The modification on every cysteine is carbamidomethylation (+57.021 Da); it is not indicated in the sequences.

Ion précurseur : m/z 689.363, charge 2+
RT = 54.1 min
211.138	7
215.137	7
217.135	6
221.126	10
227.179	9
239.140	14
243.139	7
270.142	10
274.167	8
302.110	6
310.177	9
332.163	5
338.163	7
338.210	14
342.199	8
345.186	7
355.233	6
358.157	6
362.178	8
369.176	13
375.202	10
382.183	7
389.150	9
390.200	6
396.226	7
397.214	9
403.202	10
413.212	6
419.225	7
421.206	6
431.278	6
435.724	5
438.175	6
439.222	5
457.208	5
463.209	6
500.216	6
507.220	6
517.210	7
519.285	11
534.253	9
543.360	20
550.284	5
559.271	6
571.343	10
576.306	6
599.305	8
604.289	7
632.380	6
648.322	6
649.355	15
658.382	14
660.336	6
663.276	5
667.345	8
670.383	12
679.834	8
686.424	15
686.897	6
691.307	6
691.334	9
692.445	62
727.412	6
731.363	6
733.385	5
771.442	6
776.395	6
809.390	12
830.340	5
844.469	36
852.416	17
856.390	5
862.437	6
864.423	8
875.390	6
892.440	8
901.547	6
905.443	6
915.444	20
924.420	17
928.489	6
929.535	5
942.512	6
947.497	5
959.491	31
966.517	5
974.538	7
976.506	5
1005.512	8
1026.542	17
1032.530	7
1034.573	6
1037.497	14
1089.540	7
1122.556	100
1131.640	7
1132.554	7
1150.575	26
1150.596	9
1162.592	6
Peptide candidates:
1. [Delta:H(2)C(2)]-TKYDWDLLAAR, 80%
Peak labels: b2-NH3 239.140, int(DLL) 342.199, b3 419.225, b4 534.253, y5 543.360, y6 658.382, y7 844.469, y8 959.491, y9 1122.556, b9 1132.554

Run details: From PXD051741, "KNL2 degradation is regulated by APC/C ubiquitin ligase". Organism: Arabidopsis thaliana. The study asks how the kinetochore protein KNL2 is degraded in Arabidopsis and tests the role of the APC/C ubiquitin ligase. Tagged KNL2 was affinity-purified from Arabidopsis suspension cells, and the co-purified proteins were identified by gel-based LC-MS/MS to find interaction partners, including ubiquitin-pathway proteins. Conditions of this sample: extract: IgG bead affinity purification, in-gel tryptic digest. Enzyme used for proteolysis: trypsin. Note that the instrument was maXis.